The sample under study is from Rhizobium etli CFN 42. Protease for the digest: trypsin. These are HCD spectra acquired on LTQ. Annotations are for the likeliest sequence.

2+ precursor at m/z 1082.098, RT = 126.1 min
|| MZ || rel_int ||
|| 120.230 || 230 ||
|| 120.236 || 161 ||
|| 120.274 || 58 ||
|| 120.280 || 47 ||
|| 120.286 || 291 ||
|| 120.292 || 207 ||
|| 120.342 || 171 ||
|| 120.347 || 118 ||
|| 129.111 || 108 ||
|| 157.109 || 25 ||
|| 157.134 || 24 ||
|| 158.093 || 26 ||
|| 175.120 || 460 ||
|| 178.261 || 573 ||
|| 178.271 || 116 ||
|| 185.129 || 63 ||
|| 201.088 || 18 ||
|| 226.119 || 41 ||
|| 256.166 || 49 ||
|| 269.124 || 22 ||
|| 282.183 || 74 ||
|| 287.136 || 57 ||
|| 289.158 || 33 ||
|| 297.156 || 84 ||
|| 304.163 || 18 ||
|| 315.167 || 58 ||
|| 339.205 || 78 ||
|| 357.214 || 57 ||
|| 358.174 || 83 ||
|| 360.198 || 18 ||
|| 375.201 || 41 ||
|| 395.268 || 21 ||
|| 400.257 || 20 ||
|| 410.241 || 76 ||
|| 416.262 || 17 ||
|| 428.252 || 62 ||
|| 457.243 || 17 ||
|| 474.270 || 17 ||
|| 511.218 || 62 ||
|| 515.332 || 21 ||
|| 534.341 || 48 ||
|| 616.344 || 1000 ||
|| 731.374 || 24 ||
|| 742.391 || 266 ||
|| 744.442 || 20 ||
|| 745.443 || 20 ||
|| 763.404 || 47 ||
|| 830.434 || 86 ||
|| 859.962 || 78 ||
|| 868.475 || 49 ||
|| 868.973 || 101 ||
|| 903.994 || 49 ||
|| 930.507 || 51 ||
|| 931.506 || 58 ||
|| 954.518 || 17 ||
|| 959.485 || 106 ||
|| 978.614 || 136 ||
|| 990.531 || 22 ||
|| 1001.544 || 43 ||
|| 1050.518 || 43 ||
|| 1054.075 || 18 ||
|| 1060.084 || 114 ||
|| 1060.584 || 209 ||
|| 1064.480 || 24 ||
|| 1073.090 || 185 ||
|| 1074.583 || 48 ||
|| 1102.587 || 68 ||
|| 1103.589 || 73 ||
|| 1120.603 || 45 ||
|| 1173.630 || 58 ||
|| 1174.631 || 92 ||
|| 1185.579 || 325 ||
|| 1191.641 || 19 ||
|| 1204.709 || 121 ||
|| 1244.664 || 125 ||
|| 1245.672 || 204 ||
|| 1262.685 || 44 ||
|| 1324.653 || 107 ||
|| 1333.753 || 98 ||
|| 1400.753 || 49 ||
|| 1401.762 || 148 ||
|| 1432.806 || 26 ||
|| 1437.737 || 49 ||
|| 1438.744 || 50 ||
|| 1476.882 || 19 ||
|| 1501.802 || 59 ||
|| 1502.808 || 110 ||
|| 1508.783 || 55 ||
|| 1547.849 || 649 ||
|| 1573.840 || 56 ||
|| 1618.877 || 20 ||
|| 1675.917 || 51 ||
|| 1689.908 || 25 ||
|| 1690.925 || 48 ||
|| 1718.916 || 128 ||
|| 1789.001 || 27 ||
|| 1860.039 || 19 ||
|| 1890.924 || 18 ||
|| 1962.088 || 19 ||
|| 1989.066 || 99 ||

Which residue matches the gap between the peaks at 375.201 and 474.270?
The observed gap, 99.069, agrees with the residue mass of valine (V), 99.068.

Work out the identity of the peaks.
175.120: y1 +R
304.163: y2 +E
375.201: y3 +A
474.270: y4 +V
616.344: y6 +AA
731.374: y7 +D
830.434: y8 +V
959.485: y9 +E
1185.579: y11 +PE
763.404: y14++ +AIR
868.475: y16++ +PL
903.994: y17++ +A
954.518: y18++ +T
185.129: b2 +IA
256.166: b3 +A
357.214: b4 +T
428.252: b5 +A
978.614: b10
1204.709: b12 +PE
1333.753: b13 +E
1547.849: b15 +VD
1618.877: b16 +A
1689.908: b17 +A
1789.001: b18 +V
1860.039: b19 +A
1989.066: b20 +E
157.109: y1-H2O
158.093: y1-NH3
287.136: y2-NH3
358.174: y3-NH3
457.243: y4-NH3
1324.653: y12-NH3
1437.737: y13-NH3
1508.783: y14-NH3
1718.916: y16-NH3
859.962: y16-NH3++
339.205: b4-H2O
410.241: b5-H2O
157.134: a2
400.257: a5
1073.090: precursor-H2O++
201.088: internal AE
282.183: internal APL
315.167: internal AATA
395.268: internal PLAI
868.973: y16++ isotope
1438.744: y13-NH3 isotope
1690.925: b17 isotope

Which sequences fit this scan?
IAATAPLAIRPEEVDAAVAER, probability 99%